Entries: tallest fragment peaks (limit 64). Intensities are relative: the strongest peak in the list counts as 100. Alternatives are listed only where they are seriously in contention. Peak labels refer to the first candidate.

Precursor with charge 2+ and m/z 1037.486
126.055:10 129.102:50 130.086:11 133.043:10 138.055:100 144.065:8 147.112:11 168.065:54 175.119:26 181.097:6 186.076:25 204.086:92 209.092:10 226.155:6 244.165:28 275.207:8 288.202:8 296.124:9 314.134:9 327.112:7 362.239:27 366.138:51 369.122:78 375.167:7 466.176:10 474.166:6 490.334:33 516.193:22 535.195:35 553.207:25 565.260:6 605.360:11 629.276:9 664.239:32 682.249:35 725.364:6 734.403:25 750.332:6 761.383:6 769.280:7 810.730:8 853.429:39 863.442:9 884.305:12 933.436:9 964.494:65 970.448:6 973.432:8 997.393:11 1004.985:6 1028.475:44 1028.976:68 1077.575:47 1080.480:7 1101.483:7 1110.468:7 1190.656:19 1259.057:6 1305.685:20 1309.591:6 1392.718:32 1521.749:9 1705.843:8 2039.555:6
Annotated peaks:
y1 147.112
y2 275.207
y3 362.239
y4 490.334
y5 605.360
y6 734.403
y7 863.442
y8 964.494
y9 1077.575
y10 1190.656
y11 1305.685
y12 1392.718
y13 1521.749
y13^2 761.383
y15 1705.843
y15^2 853.429
y16^2 933.436
b2 209.092
b3 369.122
b4 466.176
b5 553.207
b6 682.249
b7 769.280
b8 884.305
b9 997.393
b10 1110.468
y1-H2O 129.102
y1-NH3 130.086
b5-H2O 535.195
b6-H2O 664.239
a2 181.097
parent-H2O^2 1028.475
parent-NH3^2 1028.976
int(PSE-H2O) 296.124
int(PSE) 314.134
int(C[Carbamidomethyl]PSE) 474.166
int(PSESD) 516.193
int(PSESDI) 629.276
imm C(cam) 133.043
Best candidate: [Gln->pyro-Glu]-QPC[Carbamidomethyl]PSESDIITEEDKSKK
Posterior probability: 0.99
Lower-ranked matches: nothing close
Modifications: cyclisation to pyroglutamate on the N-terminus and carbamidomethylation on C3; Chemical formula: C86H140N22O35S; Calculated monoisotopic mass: 2072.9572 Da; Explained intensity: 64%; Precursor neutral mass: 2072.957 Da

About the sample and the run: Origin (species): Homo sapiens. Experimental condition: method: strong cation exchange fractionation; extract: strong cation exchange peptide fraction; fraction: SCX fraction 4. The proteins underwent trypsin digestion. Peptides were fragmented with HCD.